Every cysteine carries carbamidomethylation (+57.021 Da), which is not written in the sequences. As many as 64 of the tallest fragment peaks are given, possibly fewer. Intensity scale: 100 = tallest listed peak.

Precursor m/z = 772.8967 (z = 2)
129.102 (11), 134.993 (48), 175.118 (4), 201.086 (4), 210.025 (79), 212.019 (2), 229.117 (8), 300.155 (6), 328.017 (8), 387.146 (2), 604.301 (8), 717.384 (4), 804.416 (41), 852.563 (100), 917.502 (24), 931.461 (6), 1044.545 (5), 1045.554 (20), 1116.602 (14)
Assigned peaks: {"175.118": "y1", "229.117": "b2", "300.155": "b3", "387.146": "internal DAEA", "604.301": "y6", "717.384": "y7", "804.416": "y8", "917.502": "y9", "1045.554": "y10", "1116.602": "y11"}
What it could be:
1. LDAEAQISLAEASAR (0.99)
Mass error: -3.5 ppm
Cleavages seen: 9 of 14
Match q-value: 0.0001
From protein: SPFH domain/Band 7 family protein (PP_4834, Q88DJ1)
Location: 211-225
Order not fixed by the main ion series: L1-D2, A10-A14

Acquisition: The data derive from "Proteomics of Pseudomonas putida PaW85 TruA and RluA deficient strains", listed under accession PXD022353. This one is from Pseudomonas putida KT2440. Experimental condition: strain: PaW85 (KT2440 isogenic); material: whole cells; genotype: wild type; medium: M9 glucose + casamino acids; time: mid-log phase. The proteins were cleaved with trypsin. Analysis was carried out on LTQ Orbitrap XL.